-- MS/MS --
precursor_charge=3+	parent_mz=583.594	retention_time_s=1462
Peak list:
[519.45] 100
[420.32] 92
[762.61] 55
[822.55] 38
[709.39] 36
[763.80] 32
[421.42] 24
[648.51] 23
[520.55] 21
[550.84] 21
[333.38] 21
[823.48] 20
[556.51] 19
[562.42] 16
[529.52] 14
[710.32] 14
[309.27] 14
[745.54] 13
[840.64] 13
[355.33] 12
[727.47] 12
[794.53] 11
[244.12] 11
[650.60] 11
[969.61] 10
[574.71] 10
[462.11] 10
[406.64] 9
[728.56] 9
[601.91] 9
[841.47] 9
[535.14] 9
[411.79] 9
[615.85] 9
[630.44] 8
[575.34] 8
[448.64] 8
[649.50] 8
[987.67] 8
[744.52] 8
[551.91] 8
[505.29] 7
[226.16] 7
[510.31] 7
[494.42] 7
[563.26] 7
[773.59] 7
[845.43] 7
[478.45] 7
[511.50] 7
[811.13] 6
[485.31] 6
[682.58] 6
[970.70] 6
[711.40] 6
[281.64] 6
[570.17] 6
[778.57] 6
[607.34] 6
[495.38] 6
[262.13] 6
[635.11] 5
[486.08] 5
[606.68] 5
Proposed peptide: EGAQHGM[Oxidation]LM[Oxidation]NEVSGTR
Confidence in the match: 99%
Modifications: oxidation on M7 and oxidation on M9; Chemical formula: C68H113N23O27S2; Monoisotopic mass: 1747.7618 Da; Intensity explained: 59%; Backbone bonds with an ion: 8 of 15; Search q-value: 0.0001; Measured neutral mass: 1747.760 Da; Residues whose order the peaks leave open: E1-Q4, H5-M7, G14-R16
Assignments:
333.38 → y3 +GTR
420.32 → y4 +S
519.45 → y5 +V
648.51 → y6 +E
762.61 → y7 +N
682.58 → y12(2+)
727.47 → b7
840.64 → b8 +L
987.67 → b9 +M[Oxidation]
494.42 → b9(2+)
615.85 → b11(2+) +NE
630.44 → y6-H2O
744.52 → y7-H2O
745.54 → y7-NH3
505.29 → b5-H2O
562.42 → b6-H2O
822.55 → b8-H2O
421.42 → y4 M+1
520.55 → y5 M+1
563.26 → b6-H2O M+1
649.50 → y6 M+1
763.80 → y7 M+1
823.48 → b8-H2O M+1
841.47 → b8 M+1

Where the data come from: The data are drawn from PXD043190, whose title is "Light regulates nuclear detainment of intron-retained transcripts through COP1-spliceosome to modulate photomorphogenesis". The analysed material came from Arabidopsis thaliana. Recorded for this sample: genotype: DCS4 overexpression (Flag tag); treatment: immunoprecipitation bait DCS4 (Flag tag). Proteins were cut into peptides with trypsin. Which instrument and fragmentation? Orbitrap Fusion and HCD. Fragments were measured at unit resolution, so match them within 0.5 m/z.